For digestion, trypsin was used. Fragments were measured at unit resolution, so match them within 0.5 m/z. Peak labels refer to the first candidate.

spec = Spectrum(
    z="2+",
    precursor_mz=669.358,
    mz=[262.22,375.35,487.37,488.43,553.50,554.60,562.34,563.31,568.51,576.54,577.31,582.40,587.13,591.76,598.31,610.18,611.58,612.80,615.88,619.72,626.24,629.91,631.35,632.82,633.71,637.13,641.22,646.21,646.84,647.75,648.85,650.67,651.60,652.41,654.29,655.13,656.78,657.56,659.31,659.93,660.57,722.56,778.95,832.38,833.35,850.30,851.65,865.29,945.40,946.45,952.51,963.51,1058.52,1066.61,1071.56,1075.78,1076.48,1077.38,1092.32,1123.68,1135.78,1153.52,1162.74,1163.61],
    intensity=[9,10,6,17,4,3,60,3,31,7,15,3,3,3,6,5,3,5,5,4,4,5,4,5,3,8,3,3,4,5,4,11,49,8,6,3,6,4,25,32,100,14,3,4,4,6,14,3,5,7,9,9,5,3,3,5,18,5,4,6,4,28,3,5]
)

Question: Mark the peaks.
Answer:
660.57: precursor-H2O++
651.60: y5+
568.51: y10-H2O++
1153.52: y10+
1076.48: b10+
488.43: y4+
577.31: y10++
722.56: y6+
851.65: y7+
375.35: y3+
952.51: y8+
262.22: y2+
963.51: b9+
652.41: y5+ isotope
946.45: b9-NH3+
598.31: b6-H2O+
487.37: b5+
945.40: b9-H2O+
1077.38: b10+ isotope
1058.52: b10-H2O+
1163.61: b11+
832.38: b8-H2O+
1066.61: y9+

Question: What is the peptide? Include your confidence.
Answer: AISNTEAYLLSR
Conf.: confident, 99%